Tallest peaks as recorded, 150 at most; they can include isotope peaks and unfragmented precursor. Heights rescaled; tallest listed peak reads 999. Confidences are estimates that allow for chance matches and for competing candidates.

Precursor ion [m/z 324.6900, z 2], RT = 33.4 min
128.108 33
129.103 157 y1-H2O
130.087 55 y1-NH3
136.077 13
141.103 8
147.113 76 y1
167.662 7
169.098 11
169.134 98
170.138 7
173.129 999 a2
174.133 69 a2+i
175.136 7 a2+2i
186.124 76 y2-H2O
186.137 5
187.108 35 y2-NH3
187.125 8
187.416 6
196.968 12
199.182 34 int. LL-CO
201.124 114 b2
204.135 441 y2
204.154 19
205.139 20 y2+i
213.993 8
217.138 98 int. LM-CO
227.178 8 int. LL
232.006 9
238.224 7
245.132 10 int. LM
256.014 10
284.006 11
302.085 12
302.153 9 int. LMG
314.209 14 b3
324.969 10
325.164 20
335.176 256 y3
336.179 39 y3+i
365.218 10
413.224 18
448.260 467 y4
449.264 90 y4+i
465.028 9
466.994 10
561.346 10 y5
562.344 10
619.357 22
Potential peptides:
#1 SLLMGK (confidence 90%)
Modified residues: none | Calculated mass: 647.3676 Da | Precursor error: -3.4 ppm | Matched intensity: 89% | Bond coverage: 5 of 5 | Taxon: Homo sapiens | Precursor neutral mass: 647.365 Da

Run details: Biological source: Homo sapiens. Cleaved with trypsin. Acquired with HCD fragmentation.